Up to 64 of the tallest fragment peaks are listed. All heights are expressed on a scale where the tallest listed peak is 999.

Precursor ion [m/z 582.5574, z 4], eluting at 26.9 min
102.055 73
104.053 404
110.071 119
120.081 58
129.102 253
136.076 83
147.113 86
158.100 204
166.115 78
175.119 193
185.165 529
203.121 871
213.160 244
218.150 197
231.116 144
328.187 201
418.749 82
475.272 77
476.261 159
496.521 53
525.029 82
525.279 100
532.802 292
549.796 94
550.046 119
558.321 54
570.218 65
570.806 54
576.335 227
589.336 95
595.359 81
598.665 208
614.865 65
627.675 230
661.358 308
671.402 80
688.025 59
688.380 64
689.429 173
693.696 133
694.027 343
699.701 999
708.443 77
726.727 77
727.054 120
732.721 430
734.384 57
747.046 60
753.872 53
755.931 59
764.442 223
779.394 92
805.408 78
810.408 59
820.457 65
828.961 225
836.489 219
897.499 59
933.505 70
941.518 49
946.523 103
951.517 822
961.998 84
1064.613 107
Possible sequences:
- MVDTSHEWIIERTGIVERR | 99%
Mods: none; Formula: C100H163N31O31S; Monoisotopic mass: 2326.1852 Da; Error: +6.6 ppm; Backbone bonds with an ion: 12 of 18; Protein match: Beta-ketoacyl-[acyl-carrier-protein] synthase III (fabH, B2UPJ0); Organism: Akkermansia muciniphila; Observed mass: 2326.200 Da
Fragment matches:
175.119 y1+
166.115 y2++
558.321 y9++
614.865 y10++
671.402 y11++
764.442 y12++
828.961 y13++
897.499 y14++
598.665 y14+++
627.675 y15+++
661.358 y16+++
699.701 y17+++
525.029 y17++++
732.721 y18+++
549.796 y18++++
231.116 b2+
755.931 y12-NH3++
820.457 y13-NH3++
203.121 a2+
102.055 immonium E
104.053 immonium M
110.071 immonium H
525.279 y17++++ 13C
550.046 y18++++ 13C
Likely also present: VLDFLTKEAK, 2+, precursor 582.34. Ions: y1+ 147.113, b2+ 213.160, y2+ 218.150, b3+ 328.187, y5+ 576.335, y7+ 836.489, b8+ 946.523, y8+ 951.517

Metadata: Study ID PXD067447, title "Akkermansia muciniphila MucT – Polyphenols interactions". Sample from Akkermansia muciniphila ATCC BAA-835. Sample details: strain: MucT (ATCC BAA-835); material: cells; medium: basal medium; treatment: vehicle control; time: 21 h. For digestion, trypsin was used. The mass spectrometer used was Orbitrap Exploris 480, with HCD as the fragmentation method.